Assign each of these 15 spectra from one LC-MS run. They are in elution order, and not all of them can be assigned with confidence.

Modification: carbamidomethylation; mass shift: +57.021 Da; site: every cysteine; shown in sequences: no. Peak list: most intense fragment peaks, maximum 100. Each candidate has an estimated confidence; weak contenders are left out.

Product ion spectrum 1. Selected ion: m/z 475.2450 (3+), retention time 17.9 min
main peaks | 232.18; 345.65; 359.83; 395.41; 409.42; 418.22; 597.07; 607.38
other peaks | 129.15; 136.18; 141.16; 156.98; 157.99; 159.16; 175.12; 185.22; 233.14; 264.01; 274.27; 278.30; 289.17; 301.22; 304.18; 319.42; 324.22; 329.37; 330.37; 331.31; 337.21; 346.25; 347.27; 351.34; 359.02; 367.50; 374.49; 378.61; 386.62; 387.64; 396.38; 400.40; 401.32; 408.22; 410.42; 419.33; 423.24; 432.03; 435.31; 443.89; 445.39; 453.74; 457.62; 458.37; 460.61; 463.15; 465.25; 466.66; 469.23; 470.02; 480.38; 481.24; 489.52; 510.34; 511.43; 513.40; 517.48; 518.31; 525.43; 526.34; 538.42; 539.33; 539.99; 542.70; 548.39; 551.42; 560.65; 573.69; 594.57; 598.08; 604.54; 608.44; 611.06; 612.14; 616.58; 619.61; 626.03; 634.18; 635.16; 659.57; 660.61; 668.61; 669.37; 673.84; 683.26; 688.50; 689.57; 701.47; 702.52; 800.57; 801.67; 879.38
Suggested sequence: RRGGQYVPYN[Deamidated]GR
Confidence in the match: 99%
Mods: deamidation on N10; Calculated monoisotopic mass: 1422.7116 Da; Cleavages seen: 7 of 11; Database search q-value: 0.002; Precursor neutral mass: 1422.713 Da
Peak labels:
y1 175.12
y2 232.18
y3 347.27
y4 510.34
y5 607.38
y5^2+ 304.18
y7^2+ 435.31
b5^2+ 278.30
b6^2+ 359.83
b7^2+ 409.42
b10^2+ 597.07
b5-NH3 538.42
b7-H2O^2+ 400.40
a1 129.15
Y immonium 136.18
y5 iso1 608.44

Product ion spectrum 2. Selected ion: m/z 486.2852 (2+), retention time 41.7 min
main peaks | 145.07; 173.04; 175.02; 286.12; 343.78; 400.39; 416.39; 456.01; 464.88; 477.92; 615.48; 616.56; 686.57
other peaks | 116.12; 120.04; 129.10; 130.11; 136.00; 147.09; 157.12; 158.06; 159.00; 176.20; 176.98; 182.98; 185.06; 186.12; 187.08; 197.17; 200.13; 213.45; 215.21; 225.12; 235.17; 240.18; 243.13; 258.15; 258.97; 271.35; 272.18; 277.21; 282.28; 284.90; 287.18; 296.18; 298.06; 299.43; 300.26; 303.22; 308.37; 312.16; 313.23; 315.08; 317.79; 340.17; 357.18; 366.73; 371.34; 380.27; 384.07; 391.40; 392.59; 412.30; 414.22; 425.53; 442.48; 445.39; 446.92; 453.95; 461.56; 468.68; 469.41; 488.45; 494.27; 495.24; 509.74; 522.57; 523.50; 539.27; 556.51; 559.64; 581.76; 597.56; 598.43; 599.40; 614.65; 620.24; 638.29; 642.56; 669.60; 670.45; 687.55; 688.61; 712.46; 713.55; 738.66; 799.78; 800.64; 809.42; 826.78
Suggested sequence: [Carbamyl]-ELAQAIKR
Confidence in the match: 90%
Mods: carbamylation on the N-terminus; Calculated monoisotopic mass: 970.5560 Da; Cleavages seen: 6 of 7; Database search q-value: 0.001; Protein match: Small ribosomal subunit protein bS18 (rpsR, A9W8G3); Precursor neutral mass: 970.556 Da
Peak labels:
y1 175.02
y2 303.22
y3 416.39
y5 615.48
y5^2+ 308.37
y6 686.57
y6^2+ 343.78
y7 799.78
y7^2+ 400.39
b1 173.04
b2 286.12
b3 357.18
b5 556.51
y5-NH3 598.43
b5-NH3 539.27
a1 145.07
a2 258.15
b6 or y6-NH3 669.60
y5-NH3 iso1 599.40
y5 iso1 616.56
y6 iso1 687.55
y7 iso1 800.64

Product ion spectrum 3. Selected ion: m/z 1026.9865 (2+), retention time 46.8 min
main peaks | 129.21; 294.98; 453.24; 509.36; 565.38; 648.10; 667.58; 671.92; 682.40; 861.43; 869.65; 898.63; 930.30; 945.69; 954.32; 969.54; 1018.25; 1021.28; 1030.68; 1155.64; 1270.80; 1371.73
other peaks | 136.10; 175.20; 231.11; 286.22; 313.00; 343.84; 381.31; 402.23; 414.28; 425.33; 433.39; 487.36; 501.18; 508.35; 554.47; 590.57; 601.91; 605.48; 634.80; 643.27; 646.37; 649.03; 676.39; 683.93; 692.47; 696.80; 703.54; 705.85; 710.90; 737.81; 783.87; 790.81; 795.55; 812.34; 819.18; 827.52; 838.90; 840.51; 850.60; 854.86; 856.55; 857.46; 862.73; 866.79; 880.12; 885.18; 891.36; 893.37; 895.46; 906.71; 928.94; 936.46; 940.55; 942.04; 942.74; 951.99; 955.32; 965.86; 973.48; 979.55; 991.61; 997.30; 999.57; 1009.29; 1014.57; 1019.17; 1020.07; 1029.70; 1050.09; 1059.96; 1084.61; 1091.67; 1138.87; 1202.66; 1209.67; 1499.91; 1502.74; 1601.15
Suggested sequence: SLDHTKTN[Deamidated]ADAAFDYVQR
Confidence in the match: 99%
Mods: deamidation on N8; Calculated monoisotopic mass: 2051.9548 Da; Cleavages seen: 11 of 17; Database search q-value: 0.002; Precursor neutral mass: 2051.958 Da
Peak labels:
y1 175.20
y3 402.23
y4 565.38
y6 827.52
y7 898.63
y10 1155.64
y11 1270.80
y12 1371.73
y13 1499.91
y15^2+ 869.65
b4 453.24
b5 554.47
b6 682.40
y2-NH3 286.22
b12-NH3 1209.67
a4 425.33
y8 or b9 969.54
y9 or b10 1084.61
precursor-H2O^2+ 1018.25
Y immonium 136.10

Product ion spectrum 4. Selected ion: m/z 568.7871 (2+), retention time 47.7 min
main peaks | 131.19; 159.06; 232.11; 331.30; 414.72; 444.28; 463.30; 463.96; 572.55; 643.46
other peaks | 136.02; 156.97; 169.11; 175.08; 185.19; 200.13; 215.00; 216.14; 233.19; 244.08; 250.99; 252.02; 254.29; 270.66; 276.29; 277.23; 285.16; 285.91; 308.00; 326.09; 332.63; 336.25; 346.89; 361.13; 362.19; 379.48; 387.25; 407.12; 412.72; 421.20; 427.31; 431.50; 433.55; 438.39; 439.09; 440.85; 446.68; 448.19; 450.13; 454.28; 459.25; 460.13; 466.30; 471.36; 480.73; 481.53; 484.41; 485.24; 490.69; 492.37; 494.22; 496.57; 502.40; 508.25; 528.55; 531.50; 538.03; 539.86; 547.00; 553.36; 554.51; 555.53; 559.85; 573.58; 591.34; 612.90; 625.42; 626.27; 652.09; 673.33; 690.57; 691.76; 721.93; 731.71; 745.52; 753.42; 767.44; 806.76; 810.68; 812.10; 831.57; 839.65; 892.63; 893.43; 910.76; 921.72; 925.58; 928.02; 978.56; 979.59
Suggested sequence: SAGN[Deamidated]YAQIVGR
Confidence in the match: 99%
Mods: deamidation on N4; Calculated monoisotopic mass: 1135.5622 Da; Cleavages seen: 8 of 10; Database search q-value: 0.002; Protein match: Large ribosomal subunit protein uL2 (rplB, A9W4Q4); Precursor neutral mass: 1135.560 Da
Peak labels:
y1 175.08
y2 232.11
y3 331.30
y4 444.28
y5 572.55
y6 643.46
y8 921.72
y9 978.56
b2 159.06
b3 216.14
b5 494.22
y4-NH3 427.31
a2 131.19
precursor-H2O^2+ 559.85
Y immonium 136.02
y5 iso1 573.58

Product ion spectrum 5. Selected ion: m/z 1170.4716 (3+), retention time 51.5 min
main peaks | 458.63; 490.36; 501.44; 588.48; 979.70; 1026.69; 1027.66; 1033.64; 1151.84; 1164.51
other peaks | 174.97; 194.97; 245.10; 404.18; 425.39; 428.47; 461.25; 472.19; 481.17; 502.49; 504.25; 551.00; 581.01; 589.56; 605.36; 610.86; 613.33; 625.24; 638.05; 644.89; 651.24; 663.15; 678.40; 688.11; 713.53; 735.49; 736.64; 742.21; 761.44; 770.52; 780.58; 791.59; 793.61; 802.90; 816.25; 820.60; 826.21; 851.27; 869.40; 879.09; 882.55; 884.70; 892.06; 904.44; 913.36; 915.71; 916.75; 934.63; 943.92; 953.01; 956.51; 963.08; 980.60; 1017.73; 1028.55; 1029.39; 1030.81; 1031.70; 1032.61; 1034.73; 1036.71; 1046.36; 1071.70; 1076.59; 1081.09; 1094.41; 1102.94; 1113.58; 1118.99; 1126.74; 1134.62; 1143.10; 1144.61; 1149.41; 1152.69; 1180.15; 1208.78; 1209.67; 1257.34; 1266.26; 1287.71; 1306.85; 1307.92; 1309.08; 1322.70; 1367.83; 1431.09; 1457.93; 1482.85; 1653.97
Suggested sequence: VGDEVIVHCNQDDGDDEECNGGDPM[Oxidation]FSPTQR selected as M+1
Confidence in the match: 85%
Mods: oxidation on M25; Calculated monoisotopic mass: 3507.3885 Da; Cleavages seen: 10 of 30; Protein match: Alcohol dehydrogenase (adhA, Q49134); Precursor neutral mass: 3508.393 Da (M+1 peak)
Peak labels:
y4 501.44
y5 588.48
y6 735.49
y7 882.55
y8 979.70
y8^2+ 490.36
y11 1208.78
y12 1322.70
y13 1482.85
y13^2+ 742.21
b6 613.33
b8^2+ 425.39
b19^2+ 1094.41
y9-H2O 1076.59
y10-NH3 1134.62
precursor-H2O^3+ 1164.51
y4 iso1 502.49
y5 iso1 589.56
y6 iso1 736.64
y8 iso1 980.60

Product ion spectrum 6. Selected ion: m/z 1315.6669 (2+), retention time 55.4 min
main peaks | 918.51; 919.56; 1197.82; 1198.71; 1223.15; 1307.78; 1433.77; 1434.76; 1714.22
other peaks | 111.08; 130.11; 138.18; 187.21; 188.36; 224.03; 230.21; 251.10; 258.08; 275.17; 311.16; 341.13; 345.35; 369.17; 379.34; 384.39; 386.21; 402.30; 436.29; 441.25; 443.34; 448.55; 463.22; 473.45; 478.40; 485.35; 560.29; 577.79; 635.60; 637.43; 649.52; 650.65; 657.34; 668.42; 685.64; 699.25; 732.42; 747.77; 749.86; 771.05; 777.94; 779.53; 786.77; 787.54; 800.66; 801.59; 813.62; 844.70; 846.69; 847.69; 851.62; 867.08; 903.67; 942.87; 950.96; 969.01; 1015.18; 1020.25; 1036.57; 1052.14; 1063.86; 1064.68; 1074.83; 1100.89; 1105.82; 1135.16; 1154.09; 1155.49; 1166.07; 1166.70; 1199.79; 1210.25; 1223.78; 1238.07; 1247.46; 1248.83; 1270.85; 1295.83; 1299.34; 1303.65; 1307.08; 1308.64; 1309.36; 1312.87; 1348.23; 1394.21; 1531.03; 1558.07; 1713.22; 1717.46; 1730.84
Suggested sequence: ADITCNKN[Deamidated]GVPFDPQKPTITSGIR
Confidence in the match: 25%
Precursor neutral mass: 2629.319 Da
Peak labels:
y3 345.35
y7 747.77
y8 844.70
y10 1100.89
y11 1197.82
y12 1312.87
y16 1713.22
b2 187.21
b8 918.51
b10 1074.83
b13 1433.77
b14 1531.03
b17^2+ 942.87
y12-NH3 1295.83
precursor-H2O^2+ 1307.08
b8 iso1 919.56
y11 iso1 1198.71
b13 iso1 1434.76

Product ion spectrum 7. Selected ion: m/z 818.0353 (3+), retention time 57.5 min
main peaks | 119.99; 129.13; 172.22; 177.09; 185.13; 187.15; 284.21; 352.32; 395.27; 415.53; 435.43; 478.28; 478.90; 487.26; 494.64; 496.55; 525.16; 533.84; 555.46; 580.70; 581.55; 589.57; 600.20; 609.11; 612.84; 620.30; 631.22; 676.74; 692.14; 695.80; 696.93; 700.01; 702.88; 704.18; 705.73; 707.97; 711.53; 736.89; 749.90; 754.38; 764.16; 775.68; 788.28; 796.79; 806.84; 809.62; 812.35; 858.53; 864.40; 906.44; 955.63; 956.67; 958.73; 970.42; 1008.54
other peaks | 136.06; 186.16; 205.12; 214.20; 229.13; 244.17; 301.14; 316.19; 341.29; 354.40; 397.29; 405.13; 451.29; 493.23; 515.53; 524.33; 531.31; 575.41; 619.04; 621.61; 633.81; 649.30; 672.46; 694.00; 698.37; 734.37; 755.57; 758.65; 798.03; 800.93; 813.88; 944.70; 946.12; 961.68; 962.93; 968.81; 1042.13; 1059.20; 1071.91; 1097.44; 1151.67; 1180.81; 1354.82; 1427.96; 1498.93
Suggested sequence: GFMTTIHSYTN[Deamidated]DQPSLDQMHK
Confidence in the match: 70%
Not ruled out: GFMTTIHSYTNDQ[Deamidated]PSLDQMHK (confidence 25%)
Precursor neutral mass: 2451.084 Da
Peak labels under the best match:
y2 284.21
y7 858.53
y8^2+ 478.28
y10^2+ 600.20
y12^2+ 707.97
y17^2+ 1008.54
y18^2+ 1059.20
b2 205.12
b7 788.28
y1-H2O 129.13
y3-H2O 397.29
y4-H2O 525.16
y6-NH3 754.38
b2-H2O 187.15
a2 177.09
b17^2+ or y8 955.63
precursor-H2O^3+ 812.35
F immonium 119.99
Y immonium 136.06

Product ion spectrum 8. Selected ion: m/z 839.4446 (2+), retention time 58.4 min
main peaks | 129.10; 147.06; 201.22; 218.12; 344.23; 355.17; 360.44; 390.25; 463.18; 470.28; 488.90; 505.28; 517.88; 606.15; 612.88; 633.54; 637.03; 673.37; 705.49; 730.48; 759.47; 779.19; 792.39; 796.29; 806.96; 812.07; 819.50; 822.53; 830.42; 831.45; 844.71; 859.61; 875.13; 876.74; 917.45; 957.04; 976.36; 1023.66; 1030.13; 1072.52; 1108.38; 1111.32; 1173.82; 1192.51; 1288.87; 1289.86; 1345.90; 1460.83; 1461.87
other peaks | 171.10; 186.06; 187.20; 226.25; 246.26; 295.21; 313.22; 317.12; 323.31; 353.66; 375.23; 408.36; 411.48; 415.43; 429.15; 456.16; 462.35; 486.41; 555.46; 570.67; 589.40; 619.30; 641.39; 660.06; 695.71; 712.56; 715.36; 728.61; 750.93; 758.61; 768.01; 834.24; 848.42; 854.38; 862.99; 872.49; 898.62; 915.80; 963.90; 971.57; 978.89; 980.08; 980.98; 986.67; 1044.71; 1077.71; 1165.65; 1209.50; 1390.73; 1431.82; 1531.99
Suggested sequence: RVVYDLINVTN[Deamidated]GDAK
Confidence in the match: 99%
Mods: deamidation on N11; Calculated monoisotopic mass: 1676.8733 Da; Cleavages seen: 10 of 14; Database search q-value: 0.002; Protein match: Septum site-determining protein MinD (minD, A0A1S1P9K6); Precursor neutral mass: 1676.875 Da
Peak labels:
y1 147.06
y2 218.12
y4 390.25
y5 505.28
y6 606.15
y7 705.49
y8 819.50
b3 355.17
b5 633.54
b7 859.61
b9 1072.52
b10 1173.82
b11 1288.87
b12 1345.90
b12^2+ 673.37
b13 1460.83
b14 1531.99
y6-NH3 589.40
b6-H2O 728.61
a1 or y1-H2O 129.10
precursor-H2O^2+ 830.42
b11 iso1 1289.86
b13 iso1 1461.87

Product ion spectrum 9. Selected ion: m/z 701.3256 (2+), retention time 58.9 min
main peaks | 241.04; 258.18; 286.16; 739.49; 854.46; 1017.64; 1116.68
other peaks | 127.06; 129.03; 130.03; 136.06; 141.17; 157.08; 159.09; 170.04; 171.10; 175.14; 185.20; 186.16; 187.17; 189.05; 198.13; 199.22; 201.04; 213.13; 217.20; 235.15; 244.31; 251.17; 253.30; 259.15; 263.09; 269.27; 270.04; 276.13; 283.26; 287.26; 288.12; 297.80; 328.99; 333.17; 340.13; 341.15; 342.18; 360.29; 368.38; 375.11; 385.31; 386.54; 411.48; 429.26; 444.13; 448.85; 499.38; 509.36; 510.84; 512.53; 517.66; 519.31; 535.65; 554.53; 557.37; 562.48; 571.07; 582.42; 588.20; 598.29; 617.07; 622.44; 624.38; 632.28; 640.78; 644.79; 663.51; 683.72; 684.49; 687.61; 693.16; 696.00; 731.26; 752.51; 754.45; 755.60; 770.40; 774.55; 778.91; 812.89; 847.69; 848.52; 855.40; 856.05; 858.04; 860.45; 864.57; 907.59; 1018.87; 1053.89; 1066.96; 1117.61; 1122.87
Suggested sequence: WVVYN[Deamidated]GYADASR
Confidence in the match: 99%
Mods: deamidation on N5; Calculated monoisotopic mass: 1400.6361 Da; Cleavages seen: 6 of 11; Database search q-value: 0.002; Precursor neutral mass: 1400.637 Da
Peak labels:
y1 175.14
y5 519.31
y7 739.49
y8 854.46
y9 1017.64
y9^2+ 509.36
y10 1116.68
b2 286.16
b3 385.31
b5 663.51
a2 258.18
Y immonium 136.06
y8 iso1 855.40
y10 iso1 1117.61

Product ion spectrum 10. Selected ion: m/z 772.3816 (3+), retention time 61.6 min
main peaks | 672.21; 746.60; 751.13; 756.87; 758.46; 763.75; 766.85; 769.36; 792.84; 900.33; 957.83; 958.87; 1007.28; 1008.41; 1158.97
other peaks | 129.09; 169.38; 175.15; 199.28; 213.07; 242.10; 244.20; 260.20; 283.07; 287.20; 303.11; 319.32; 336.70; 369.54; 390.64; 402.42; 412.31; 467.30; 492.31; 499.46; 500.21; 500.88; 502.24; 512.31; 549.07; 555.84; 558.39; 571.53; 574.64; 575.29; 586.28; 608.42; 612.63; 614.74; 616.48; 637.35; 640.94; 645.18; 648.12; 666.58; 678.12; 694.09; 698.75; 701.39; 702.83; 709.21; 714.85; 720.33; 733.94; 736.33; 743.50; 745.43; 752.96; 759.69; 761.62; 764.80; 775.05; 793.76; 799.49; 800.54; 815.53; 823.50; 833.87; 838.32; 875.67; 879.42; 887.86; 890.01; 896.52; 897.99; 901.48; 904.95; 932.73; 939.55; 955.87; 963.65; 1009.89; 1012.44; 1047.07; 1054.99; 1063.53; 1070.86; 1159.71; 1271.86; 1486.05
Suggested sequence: [Carbamyl]-MQVDSKPEELDNVDREIVR
Confidence in the match: 70%
Precursor neutral mass: 2314.123 Da
Peak labels:
y5 672.21
y5^2+ 336.70
y8^2+ 500.88
y9^2+ 558.39
y10^2+ 614.74
y13^2+ 792.84
y14^3+ 571.53
y16^2+ 957.83
y17^2+ 1007.28
b2 303.11
b3 402.42
y6-H2O 769.36
b5-H2O 586.28
b17-H2O^2+ 1012.44
y1 or b1 175.15
b15^2+ or y15^2+ 900.33
y18^2+ or b18^2+ 1070.86

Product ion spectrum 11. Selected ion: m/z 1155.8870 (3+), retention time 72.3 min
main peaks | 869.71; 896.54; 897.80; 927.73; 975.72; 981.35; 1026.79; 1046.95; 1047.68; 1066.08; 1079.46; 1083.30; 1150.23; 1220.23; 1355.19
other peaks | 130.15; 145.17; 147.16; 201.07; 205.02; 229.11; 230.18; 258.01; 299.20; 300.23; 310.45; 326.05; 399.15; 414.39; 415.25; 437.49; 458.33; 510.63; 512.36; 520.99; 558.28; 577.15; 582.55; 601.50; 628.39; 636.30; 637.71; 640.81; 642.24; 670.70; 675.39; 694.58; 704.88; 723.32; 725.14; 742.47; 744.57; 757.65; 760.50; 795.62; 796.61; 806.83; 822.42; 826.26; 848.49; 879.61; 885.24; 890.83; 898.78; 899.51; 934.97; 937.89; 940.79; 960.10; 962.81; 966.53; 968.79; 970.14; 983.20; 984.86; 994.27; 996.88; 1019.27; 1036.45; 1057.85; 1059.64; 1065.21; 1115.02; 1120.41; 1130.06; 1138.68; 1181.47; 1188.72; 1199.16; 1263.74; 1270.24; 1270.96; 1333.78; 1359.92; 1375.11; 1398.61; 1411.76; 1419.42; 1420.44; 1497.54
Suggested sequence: DIAGEAAEGLVCDVANDN[Deamidated]GGGQVVLSGHREAVER
Confidence in the match: 55%
Not ruled out: DIAGEAAEGLVCDVAN[Deamidated]DNGGGQVVLSGHREAVER (confidence 15%); DIAGEAAEGLVCDVANDNGGGQ[Deamidated]VVLSGHREAVER (confidence 5%)
Precursor neutral mass: 3464.639 Da
Peak labels under the best match:
y7 896.54
y16^2+ 826.26
y21^2+ 1083.30
y24^2+ 1270.24
y26^2+ 1355.19
b7 628.39
b8 757.65
b10 927.73
b11 1026.79
b21^2+ 994.27
b9-H2O 796.61
precursor-H2O^3+ 1150.23

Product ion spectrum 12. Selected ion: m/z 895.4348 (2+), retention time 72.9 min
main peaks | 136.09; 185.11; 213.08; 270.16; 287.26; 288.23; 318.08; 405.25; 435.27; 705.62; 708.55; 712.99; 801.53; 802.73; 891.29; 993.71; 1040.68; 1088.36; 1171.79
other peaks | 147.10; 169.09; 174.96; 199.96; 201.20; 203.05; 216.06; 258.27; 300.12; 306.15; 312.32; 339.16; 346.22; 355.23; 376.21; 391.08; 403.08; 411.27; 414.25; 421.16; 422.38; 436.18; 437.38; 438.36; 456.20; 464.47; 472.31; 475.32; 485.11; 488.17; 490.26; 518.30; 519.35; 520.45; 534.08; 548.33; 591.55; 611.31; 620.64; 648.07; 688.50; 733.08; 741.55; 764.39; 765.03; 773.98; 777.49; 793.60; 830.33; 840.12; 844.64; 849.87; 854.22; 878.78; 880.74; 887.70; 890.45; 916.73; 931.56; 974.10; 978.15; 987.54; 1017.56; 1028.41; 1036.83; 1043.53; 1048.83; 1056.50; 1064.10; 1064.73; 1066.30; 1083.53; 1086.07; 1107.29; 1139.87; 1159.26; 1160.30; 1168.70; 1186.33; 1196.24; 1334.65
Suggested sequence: SVGPDYPSADGLIN[Deamidated]DLR
Confidence in the match: 98%
Mods: deamidation on N14; Calculated monoisotopic mass: 1788.8530 Da; Cleavages seen: 9 of 16; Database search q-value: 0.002; Protein match: Phosphoenolpyruvate carboxylase (ppc, A0A1S1P929); Precursor neutral mass: 1788.855 Da
Peak labels:
y2 288.23
y4 518.30
y7 801.53
y8 916.73
y9 987.54
y11 1171.79
y12 1334.65
y14^2+ 773.98
y15^2+ 802.73
b5 456.20
y2-H2O 270.16
b2-H2O 169.09
b11-H2O 1028.41
a3 216.06
Y immonium 136.09

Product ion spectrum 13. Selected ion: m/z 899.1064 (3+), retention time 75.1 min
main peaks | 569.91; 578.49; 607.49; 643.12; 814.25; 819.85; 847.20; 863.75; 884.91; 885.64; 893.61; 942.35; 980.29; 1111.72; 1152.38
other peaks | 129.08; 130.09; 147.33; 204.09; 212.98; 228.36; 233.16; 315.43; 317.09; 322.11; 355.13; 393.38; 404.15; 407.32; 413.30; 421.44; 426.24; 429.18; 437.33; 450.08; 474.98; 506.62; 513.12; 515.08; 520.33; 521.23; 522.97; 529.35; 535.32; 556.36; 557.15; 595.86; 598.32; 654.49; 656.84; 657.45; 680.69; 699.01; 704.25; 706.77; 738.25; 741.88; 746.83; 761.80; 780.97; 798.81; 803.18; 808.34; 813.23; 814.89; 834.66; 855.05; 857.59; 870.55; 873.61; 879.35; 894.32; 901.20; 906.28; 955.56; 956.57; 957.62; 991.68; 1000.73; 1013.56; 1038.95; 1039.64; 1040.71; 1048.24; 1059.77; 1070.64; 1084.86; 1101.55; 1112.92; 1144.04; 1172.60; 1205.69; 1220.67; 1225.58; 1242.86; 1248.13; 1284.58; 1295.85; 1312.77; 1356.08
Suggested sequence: [Carbamyl]-LVHGQCFATVGAVSNPDHMNISLGK
Confidence in the match: 60%
Precursor neutral mass: 2694.297 Da
Peak labels:
y1 147.33
y2 204.09
y10 1111.72
y11 1225.58
y12 1312.77
y12^2+ 656.84
y14^2+ 741.88
y17^2+ 870.55
y18^2+ 906.28
y20^2+ 1059.77
y22^2+ 1152.38
y23^2+ 1220.67
y23^3+ 814.25
b3 393.38
b5 578.49
b6 738.25
b7 885.64
b8 956.57
b9^2+ 529.35
b11^2+ 607.49
b12 1284.58
b12^2+ 643.12
b9-H2O 1039.64
a2 228.36
b8 iso1 957.62
b9-H2O iso1 1040.71
y10 iso1 1112.92

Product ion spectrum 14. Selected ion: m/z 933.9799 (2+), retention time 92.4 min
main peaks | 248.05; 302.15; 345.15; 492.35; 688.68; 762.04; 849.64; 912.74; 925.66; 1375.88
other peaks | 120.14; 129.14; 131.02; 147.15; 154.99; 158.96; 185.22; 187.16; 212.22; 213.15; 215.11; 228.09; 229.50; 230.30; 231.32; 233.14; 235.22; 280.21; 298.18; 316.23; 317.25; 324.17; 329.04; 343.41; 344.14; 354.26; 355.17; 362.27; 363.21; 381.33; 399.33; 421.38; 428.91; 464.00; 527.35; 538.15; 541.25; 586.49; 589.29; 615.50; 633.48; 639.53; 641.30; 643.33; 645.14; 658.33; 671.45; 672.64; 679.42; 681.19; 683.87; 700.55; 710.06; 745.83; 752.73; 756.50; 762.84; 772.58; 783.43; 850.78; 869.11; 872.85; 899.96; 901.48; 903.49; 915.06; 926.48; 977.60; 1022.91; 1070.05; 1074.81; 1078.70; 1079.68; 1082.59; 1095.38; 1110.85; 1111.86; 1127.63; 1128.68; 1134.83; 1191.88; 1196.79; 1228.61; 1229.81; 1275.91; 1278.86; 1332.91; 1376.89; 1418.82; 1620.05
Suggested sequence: no reliable match
Precursor neutral mass: 1865.945 Da

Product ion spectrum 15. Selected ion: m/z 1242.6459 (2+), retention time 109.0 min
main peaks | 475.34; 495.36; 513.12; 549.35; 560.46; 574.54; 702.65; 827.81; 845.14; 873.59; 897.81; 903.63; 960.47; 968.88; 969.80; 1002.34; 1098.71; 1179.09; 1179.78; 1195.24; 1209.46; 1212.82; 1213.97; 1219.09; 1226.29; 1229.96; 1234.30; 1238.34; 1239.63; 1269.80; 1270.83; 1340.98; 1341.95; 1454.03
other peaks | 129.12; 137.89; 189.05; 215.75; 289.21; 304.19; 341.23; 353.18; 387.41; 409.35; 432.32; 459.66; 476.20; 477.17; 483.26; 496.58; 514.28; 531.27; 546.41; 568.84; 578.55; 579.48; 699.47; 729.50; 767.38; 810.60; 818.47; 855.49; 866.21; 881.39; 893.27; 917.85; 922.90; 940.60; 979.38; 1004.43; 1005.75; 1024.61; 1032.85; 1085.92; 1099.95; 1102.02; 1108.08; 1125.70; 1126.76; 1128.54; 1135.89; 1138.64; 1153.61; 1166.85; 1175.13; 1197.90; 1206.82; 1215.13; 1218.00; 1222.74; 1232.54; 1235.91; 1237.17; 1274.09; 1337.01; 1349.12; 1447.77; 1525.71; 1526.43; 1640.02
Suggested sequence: SSNTSAPSLN[Deamidated]ALAGPLVESLVADAAK
Confidence in the match: 90%
Mods: deamidation on N10; Calculated monoisotopic mass: 2483.2755 Da; Cleavages seen: 10 of 25; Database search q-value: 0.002; Protein match: Methenyltetrahydromethanopterin cyclohydrolase (mch, A0A1P8QVI0); Precursor neutral mass: 2483.277 Da
Peak labels:
y5 475.34
y6 574.54
y9 903.63
y12 1212.82
y13 1269.80
y14 1340.98
y15 1454.03
y17 1640.02
b5 477.17
b10 960.47
y1-H2O 129.12
b6-NH3 531.27
b12-H2O 1126.76
b3 or y3 289.21
y11-NH3 or y23^2+ 1098.71
y5 iso1 476.20
y12 iso1 1213.97
y13 iso1 1270.83

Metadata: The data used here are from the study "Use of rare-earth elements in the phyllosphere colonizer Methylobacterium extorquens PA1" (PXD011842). Organism(s): Methylorubrum extorquens PA1. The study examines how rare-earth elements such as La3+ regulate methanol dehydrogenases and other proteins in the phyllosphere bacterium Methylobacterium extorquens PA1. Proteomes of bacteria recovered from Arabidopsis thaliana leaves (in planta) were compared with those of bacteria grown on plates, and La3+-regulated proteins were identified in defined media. Sample conditions: strain: PA1; material: bacterial cells. Protease for the digest: trypsin. Instrument and fragmentation method: Orbitrap Fusion, HCD. The fragment scans are low resolution (about ±0.5 m/z).